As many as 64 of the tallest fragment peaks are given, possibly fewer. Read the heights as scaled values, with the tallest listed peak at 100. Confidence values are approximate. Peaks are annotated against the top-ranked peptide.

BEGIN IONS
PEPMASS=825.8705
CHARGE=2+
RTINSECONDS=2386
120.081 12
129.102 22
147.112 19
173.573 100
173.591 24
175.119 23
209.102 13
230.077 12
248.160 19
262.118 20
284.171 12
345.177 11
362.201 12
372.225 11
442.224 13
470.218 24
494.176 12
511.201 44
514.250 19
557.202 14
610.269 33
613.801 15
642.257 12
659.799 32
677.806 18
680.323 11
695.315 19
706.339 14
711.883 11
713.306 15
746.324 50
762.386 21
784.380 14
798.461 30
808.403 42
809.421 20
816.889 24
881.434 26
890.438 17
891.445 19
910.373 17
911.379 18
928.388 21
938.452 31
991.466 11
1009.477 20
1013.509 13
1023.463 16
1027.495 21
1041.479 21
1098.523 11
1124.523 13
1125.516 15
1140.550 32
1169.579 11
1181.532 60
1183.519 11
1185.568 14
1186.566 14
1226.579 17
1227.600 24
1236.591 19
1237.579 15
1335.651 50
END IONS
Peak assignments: 147.11 is y1 +K, 248.16 is y2 +T, 362.20 is y3 +N, 511.20 is y4 +C[Methylthio], 610.27 is y5 +V, 938.45 is y8 +NTI, 1009.48 is y9 +A, 1124.52 is y10 +D, 1181.53 is y11 +G, 659.80 is y12²⁺ +H, 695.32 is y13²⁺ +A, 262.12 is b2 +FN, 470.22 is b4 +AH, 642.26 is b6 +GD, 713.31 is b7 +A, 928.39 is b9 +NT, 1041.48 is b10 +I, 1140.55 is b11 +V, 129.10 is y1-H2O, 345.18 is y3-NH3, 494.18 is y4-NH3, 706.34 is y6-NH3, 991.47 is y9-H2O, 910.37 is b9-H2O, 911.38 is b9-NH3, 1023.46 is b10-H2O, 209.10 is int(AH), 120.08 is immonium F
First choice: FNAHGDANTIVC[Methylthio]NTK
Certainty: confident
Close rivals: none found
Elemental formula: C68H107N21O23S2
Error: -1.6 ppm
Bond coverage: 12 of 14
Source protein: Galectin-1 (Lgals1, P16045)
Species: Mus musculus
Observed mass: 1649.726 Da
Order taken from the database: F1-N2, N8-T9

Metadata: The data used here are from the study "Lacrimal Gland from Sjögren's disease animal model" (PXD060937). Sample origin: Mus musculus. The study compares the lacrimal gland proteome of a mouse model of Sjögren's disease and aqueous-deficient dry eye with wild-type control mice. Lacrimal glands from 38-week-old male NOD-derived NOR/LtJ mice and age- and sex-matched BALB/c controls were analysed by label-free quantitative proteomics. Experimental condition: material: lacrimal gland; strain: NOR/LtJ (NOD-derived); health: Sjögren's disease model (dry eye); time: 38 weeks of age; extract: urea lysate, S-Trap tryptic digest. Proteins were digested with trypsin. Instrument: Orbitrap Fusion ETD, HCD.